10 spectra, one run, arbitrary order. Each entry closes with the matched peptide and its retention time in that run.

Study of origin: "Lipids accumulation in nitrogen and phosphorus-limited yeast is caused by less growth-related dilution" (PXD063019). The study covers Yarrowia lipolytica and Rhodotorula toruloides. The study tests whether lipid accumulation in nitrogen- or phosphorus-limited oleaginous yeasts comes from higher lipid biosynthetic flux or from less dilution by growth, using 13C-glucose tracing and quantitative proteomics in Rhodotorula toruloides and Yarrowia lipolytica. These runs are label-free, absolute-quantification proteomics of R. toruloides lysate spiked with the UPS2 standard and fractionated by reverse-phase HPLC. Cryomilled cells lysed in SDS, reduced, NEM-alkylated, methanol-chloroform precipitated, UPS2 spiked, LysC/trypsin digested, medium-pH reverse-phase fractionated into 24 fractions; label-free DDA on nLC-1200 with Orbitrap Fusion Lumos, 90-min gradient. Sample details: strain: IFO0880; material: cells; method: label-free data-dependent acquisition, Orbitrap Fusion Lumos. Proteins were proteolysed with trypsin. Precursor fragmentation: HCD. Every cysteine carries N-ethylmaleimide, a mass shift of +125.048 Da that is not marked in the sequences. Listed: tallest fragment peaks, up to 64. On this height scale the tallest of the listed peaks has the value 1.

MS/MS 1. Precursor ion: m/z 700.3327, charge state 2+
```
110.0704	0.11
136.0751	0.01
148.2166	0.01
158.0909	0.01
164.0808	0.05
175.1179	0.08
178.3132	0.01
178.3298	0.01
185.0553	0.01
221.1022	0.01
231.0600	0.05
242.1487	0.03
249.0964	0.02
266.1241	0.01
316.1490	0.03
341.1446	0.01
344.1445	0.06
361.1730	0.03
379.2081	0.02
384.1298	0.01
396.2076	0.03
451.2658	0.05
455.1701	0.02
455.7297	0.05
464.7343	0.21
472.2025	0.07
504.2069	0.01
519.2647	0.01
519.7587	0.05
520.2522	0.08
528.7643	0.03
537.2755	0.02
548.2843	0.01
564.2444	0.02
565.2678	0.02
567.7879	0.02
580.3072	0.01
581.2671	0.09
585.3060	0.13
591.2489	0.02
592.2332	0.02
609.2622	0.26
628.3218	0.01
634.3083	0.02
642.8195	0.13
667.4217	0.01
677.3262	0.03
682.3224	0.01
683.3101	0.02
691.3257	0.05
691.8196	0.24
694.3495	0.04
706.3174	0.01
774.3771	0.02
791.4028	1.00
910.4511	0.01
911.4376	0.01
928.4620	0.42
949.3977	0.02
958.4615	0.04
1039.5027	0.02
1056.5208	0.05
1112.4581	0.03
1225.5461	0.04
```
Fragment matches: 791.40: y6, 928.46: y7, 609.26: b5, 691.82: precursor-NH3++, 464.73: y7++, 585.31: y9++, 642.82: y10++, 110.07: imm H, 581.27: a5, 175.12: y1, 520.25: y8-NH3++, 472.20: b4, 344.14: b3, 231.06: b2, 691.33: precursor-H2O++, 1056.52: y8, 451.27: y3, 455.73: y7-H2O++, 519.76: y8-H2O++, 694.35: y5, 1225.55: b10, 242.15: int LQ, 528.76: y8++, 677.33: y5-NH3, 1112.46: b9, 316.15: a3, 396.21: y6++, 774.38: y6-NH3, 592.23: b5-NH3, 1039.50: y8-NH3, 634.31: y10-NH3++, 949.40: b8, 379.21: int LQH, 591.25: b5-H2O, 504.21: int PNEY, 580.31: y4, 136.08: imm Y, 266.12: int QH, 158.09: y1-NH3, 341.14: int PNE, 706.32: b6, 910.45: y7-H2O, 911.44: y7-NH3
Candidate sequences:
- N[Deamidated]DLQHPNEYIR (prob. 99%)
Retention time: 38.6 min

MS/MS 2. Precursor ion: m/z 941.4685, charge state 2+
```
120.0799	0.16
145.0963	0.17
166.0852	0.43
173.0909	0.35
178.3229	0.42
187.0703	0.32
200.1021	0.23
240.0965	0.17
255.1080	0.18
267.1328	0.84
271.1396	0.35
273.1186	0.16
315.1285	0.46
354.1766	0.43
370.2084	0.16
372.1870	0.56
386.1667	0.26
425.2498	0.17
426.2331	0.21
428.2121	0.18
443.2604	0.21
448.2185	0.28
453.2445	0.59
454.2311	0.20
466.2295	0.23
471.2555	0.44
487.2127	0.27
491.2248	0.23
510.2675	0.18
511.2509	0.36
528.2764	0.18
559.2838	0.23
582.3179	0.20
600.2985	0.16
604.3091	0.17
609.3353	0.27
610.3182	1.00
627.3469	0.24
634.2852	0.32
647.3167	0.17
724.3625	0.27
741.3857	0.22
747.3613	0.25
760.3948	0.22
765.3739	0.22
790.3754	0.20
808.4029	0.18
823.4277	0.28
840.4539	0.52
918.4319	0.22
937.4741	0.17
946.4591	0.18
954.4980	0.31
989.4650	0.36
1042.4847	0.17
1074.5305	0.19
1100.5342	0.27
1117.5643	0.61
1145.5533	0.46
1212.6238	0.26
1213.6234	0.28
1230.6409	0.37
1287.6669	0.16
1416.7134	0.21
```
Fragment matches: 610.32: b7-NH3, 267.13: y2, 1117.56: b11, 453.24: b5-H2O, 372.19: b4, 840.45: b9, 315.13: int GEQ, 471.26: b5, 166.09: y1, 354.18: b4-H2O, 1230.64: b12, 511.25: b6-NH3, 271.14: b3, 173.09: int AT, 634.29: y6-H2O, 187.07: int GE, 954.50: b10, 823.43: b9-NH3, 448.22: y4-H2O, 1213.62: b12-NH3, 609.34: b7-H2O, 1100.53: b11-NH3, 724.36: b8-NH3, 1212.62: b12-H2O, 386.17: int GEQA, 747.36: y7-H2O, 627.35: b7, 491.22: int NVNY, 466.23: y4, 200.10: int QA, 741.39: b8, 765.37: y7, 443.26: a5, 1416.71: b14, 454.23: b5-NH3, 428.21: int LGEQ, 510.27: b6-H2O, 528.28: b6, 255.11: int GNT-H2O, 1042.48: y9, 937.47: b10-NH3, 145.10: int AT-CO, 1287.67: b13, 120.08: imm F, 273.12: int GNT, 370.21: int VGVN
Candidate sequences:
- VGNTVGVNVNYLGEQATF (prob. 98%)
Retention time: 78.0 min

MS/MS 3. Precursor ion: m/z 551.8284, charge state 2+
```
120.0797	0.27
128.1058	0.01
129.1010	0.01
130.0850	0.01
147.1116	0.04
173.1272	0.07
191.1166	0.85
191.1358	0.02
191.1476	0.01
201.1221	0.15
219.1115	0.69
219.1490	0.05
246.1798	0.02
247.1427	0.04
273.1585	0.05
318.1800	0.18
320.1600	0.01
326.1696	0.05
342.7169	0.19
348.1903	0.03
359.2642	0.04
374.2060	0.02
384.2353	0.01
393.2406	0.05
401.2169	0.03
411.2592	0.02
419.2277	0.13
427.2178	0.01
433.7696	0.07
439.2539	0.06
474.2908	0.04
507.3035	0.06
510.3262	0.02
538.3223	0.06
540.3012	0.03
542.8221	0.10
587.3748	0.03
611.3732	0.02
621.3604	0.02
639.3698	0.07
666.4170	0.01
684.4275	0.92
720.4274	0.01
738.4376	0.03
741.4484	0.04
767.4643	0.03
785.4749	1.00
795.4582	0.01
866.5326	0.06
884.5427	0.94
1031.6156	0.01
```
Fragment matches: 785.47: y7, 884.54: y8, 684.43: y6, 191.12: a2, 219.11: b2, 120.08: imm F, 342.72: y6++, 318.18: b3, 201.12: int VT, 419.23: b4, 542.82: precursor-H2O++, 433.77: y8-H2O++, 173.13: int VT-CO, 439.25: int PLDL, 538.32: int PLDLV, 866.53: y8-H2O, 507.30: y9-H2O++, 326.17: int PLD, 393.24: y7++, 219.15: int FV-CO, 147.11: y1, 359.26: y3, 474.29: y4, 247.14: int FV, 767.46: y7-H2O, 348.19: int FVT, 401.22: b4-H2O, 587.37: y5, 246.18: y2, 411.26: int VTPL, 427.22: int TPLD, 1031.62: y9, 130.09: y1-NH3, 384.24: y7-H2O++, 666.42: y6-H2O, 129.10: y1-H2O
Candidate sequences:
- AFVTPLDLVK (prob. 99%)
Retention time: 80.2 min

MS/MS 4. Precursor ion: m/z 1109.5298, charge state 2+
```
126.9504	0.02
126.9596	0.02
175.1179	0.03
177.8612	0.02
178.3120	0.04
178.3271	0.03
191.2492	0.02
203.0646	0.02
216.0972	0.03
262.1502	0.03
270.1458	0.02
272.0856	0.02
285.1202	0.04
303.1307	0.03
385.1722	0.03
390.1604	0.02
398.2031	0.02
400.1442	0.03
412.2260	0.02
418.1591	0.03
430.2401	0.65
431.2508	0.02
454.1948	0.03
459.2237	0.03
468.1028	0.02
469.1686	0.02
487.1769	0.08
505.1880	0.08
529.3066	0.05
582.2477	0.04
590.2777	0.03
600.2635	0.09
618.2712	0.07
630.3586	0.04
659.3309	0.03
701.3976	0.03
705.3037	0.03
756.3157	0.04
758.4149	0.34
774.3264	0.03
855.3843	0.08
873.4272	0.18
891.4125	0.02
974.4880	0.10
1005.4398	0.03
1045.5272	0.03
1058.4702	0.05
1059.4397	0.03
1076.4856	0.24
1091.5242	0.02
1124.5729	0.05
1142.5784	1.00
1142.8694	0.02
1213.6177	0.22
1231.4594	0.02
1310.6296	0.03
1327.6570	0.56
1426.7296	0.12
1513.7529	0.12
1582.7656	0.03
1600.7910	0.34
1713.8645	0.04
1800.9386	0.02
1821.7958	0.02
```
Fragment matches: 1142.58: y12, 430.24: y4, 1327.66: y14, 758.41: y8, 1600.79: y17, 1076.49: b11, 1213.62: y13, 873.43: y9, 1513.75: y16, 1426.73: y15, 974.49: y10, 600.26: b6-H2O, 487.18: b5-H2O, 505.19: b5, 618.27: b6, 529.31: y5, 1058.47: b11-H2O, 1124.57: y12-H2O, 1713.86: y18, 630.36: y6, 285.12: int SSQ-H2O, 1310.63: y14-NH3, 385.17: int PATN[Deamidated], 262.15: y2, 1045.53: y11, 774.33: b8-H2O, 1582.77: y17-H2O, 400.14: b4-H2O, 705.30: b7, 418.16: b4, 701.40: y7, 175.12: y1, 216.10: int SQ, 303.13: int SSQ, 590.28: a6, 1005.44: b10, 203.06: b2, 390.16: a4, 272.09: b3-H2O, 891.41: b9, 412.23: y4-H2O, 270.15: int PAT
Candidate sequences:
- DSSQSISSVNAPATN[Deamidated]GATVPASR (prob. 99%)
Retention time: 42.4 min

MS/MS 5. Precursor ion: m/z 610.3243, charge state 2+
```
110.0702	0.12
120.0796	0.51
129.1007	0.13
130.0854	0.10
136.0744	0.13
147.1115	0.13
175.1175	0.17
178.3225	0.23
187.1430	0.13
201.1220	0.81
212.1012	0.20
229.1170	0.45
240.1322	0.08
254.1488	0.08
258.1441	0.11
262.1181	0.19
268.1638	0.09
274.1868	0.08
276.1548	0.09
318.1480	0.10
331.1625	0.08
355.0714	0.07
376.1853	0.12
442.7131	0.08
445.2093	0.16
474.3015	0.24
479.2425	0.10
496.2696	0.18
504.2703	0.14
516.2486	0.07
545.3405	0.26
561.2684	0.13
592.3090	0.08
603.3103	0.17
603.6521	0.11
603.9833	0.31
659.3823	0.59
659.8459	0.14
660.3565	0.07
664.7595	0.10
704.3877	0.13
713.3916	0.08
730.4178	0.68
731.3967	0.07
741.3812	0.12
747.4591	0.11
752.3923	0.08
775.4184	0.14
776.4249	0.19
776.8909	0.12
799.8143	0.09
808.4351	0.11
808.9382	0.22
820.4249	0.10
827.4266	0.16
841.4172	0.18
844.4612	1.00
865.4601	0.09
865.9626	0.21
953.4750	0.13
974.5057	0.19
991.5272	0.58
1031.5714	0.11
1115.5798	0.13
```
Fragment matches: 844.46: y8, 201.12: a2, 730.42: y7, 659.38: y6, 991.53: y9, 120.08: imm F, 229.12: b2, 545.34: y5, 474.30: y4, 262.12: int FN, 974.51: y9-NH3, 496.27: y9++, 175.12: y1, 827.43: y8-NH3, 561.27: b5, 376.19: b3, 713.39: y7-NH3, 274.19: y2
Candidate sequences:
- DLFNANASIVR (prob. 99%)
Retention time: 62.9 min

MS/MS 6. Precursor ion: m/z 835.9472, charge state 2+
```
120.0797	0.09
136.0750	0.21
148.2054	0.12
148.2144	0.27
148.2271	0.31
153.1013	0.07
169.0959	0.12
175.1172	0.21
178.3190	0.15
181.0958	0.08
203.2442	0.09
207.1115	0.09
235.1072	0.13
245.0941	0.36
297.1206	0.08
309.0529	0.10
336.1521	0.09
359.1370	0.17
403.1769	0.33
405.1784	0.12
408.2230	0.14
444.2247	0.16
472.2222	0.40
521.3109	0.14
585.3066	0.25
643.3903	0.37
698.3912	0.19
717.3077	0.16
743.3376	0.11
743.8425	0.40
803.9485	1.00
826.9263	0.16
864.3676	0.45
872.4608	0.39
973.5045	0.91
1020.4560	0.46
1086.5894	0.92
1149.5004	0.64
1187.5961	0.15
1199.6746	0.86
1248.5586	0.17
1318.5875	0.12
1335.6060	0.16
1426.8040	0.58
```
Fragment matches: 803.95: precursor-CH4SO++, 1086.59: y10, 973.50: y9, 1199.67: y11, 1426.80: y14, 472.22: b5, 872.46: y8, 643.39: y6, 245.09: b2, 585.31: b6, 175.12: y1, 698.39: b7, 359.14: b4, 444.22: a5, 408.22: b5-CH4SO, 521.31: b6-CH4SO, 181.10: b2-CH4SO
Candidate sequences:
- PM[Oxidation]GGILLTNDGNAILR (prob. 95%)
Retention time: 67.6 min

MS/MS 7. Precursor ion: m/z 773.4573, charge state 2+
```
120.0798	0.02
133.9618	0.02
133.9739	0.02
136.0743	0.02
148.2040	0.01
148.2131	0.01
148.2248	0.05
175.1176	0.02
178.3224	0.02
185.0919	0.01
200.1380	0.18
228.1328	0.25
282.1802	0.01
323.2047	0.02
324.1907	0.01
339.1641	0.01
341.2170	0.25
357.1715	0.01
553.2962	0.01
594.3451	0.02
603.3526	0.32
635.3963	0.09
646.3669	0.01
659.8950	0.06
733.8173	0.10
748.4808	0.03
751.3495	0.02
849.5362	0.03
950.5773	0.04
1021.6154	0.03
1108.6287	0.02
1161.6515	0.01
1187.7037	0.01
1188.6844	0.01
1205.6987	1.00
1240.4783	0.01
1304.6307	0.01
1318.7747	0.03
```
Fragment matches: 1205.70: y11, 603.35: y11++, 228.13: b2, 341.22: b3, 200.14: a2, 635.40: y5, 659.90: y12++, 950.58: y8, 849.54: y7, 1021.62: y9, 748.48: y6, 1318.77: y12, 594.35: y11-H2O++, 175.12: y1, 323.20: b3-H2O, 1188.68: y11-NH3, 324.19: b3-NH3, 185.09: int PS
Candidate sequences:
- NLIPSATTLPHLLR (prob. 99%)
Retention time: 73.7 min

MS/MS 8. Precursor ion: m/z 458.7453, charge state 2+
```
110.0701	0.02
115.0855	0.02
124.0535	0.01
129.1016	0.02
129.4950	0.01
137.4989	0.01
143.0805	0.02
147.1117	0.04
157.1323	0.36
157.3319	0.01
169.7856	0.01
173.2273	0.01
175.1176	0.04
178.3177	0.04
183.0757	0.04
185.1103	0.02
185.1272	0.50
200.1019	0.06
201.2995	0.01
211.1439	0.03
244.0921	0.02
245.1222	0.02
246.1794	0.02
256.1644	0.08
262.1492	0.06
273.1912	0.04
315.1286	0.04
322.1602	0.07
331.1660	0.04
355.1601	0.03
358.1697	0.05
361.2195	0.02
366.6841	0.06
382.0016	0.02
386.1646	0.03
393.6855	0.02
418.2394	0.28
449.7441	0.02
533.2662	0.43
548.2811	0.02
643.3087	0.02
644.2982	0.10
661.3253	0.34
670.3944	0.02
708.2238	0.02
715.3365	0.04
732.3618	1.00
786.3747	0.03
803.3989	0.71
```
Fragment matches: 732.36: y7, 803.40: y8, 185.13: b2, 533.27: y5, 157.13: a2, 661.33: y6, 418.24: y4, 644.30: y6-NH3, 256.16: b3, 322.16: y6-H2O++, 262.15: y2, 200.10: int AQ, 366.68: y7++, 358.17: y7-NH3++, 175.12: y1, 331.17: y6++, 315.13: int AQN[Deamidated], 715.34: y7-NH3, 786.37: y8-NH3, 386.16: int AAQN[Deamidated], 244.09: int QN[Deamidated], 643.31: y6-H2O, 361.22: y3, 393.69: y8-NH3++, 143.08: int AA, 115.09: int AA-CO, 449.74: precursor-H2O++, 245.12: y2-NH3
Candidate sequences:
- IAAQN[Deamidated]GVSR (prob. 99%)
Retention time: 17.6 min

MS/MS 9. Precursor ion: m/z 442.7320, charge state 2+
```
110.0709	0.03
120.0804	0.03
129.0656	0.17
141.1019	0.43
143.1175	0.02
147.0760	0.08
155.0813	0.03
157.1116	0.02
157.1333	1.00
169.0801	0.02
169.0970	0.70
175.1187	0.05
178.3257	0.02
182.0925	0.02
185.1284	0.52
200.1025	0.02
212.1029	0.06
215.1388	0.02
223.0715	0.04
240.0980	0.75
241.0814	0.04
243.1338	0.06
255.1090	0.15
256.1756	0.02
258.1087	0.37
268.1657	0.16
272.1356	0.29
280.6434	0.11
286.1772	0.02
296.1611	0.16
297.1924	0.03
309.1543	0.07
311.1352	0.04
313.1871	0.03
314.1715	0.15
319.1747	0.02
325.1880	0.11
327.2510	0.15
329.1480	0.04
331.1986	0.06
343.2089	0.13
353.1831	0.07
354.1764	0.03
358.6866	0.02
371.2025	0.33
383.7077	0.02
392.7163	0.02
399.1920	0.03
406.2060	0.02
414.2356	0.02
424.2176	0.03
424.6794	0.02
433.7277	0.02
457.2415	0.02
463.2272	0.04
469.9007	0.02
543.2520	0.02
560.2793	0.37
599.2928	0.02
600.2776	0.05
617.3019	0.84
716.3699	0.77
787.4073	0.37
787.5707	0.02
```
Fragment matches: 617.30: y7, 716.37: y8, 169.10: b2, 141.10: a2, 787.41: y9, 560.28: y6, 268.17: b3, 325.19: b4, 280.64: y6++, 309.15: y7++, 212.10: int GPG, 175.12: y1, 600.28: y7-NH3, 463.23: y5, 155.08: int GP, 297.19: a4, 543.25: y6-NH3, 433.73: precursor-H2O++, 599.29: y7-H2O, 319.17: y3, 406.21: y4, 358.69: y8++
Candidate sequences:
- PAVGPGSGSR (prob. 99%)
Retention time: 24.4 min

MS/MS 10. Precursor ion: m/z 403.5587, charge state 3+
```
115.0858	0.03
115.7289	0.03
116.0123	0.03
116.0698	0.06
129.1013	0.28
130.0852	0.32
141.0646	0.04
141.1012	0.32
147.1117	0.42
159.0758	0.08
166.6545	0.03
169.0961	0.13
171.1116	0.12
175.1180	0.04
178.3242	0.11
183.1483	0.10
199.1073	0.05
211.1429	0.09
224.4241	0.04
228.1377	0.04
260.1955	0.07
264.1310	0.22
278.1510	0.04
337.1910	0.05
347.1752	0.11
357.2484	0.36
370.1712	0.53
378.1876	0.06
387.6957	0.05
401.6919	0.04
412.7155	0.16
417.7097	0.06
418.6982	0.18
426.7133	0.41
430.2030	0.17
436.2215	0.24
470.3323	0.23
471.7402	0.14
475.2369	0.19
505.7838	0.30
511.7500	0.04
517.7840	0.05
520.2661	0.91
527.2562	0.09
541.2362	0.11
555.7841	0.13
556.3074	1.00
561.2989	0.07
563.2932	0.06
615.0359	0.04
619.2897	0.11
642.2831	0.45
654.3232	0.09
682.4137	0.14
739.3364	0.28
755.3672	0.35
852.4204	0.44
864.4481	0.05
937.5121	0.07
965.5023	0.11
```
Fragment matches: 556.31: y10++, 370.17: b7++, 852.42: b8, 147.11: y1, 426.71: b8++, 357.25: y3, 130.09: y1-NH3, 505.78: y9++, 129.10: y1-H2O, 739.34: b7, 470.33: y4, 264.13: b5++, 475.24: b9++, 430.20: int TGRD, 682.41: y6, 171.11: a2, 183.15: int LP-CO, 211.14: int LP, 527.26: b5, 159.08: int TG, 260.20: y2, 417.71: b8-H2O++, 199.11: b2, 141.06: int TG-H2O
Candidate sequences:
- PTGRDPDLPLK (prob. 99%)
Retention time: 34.3 min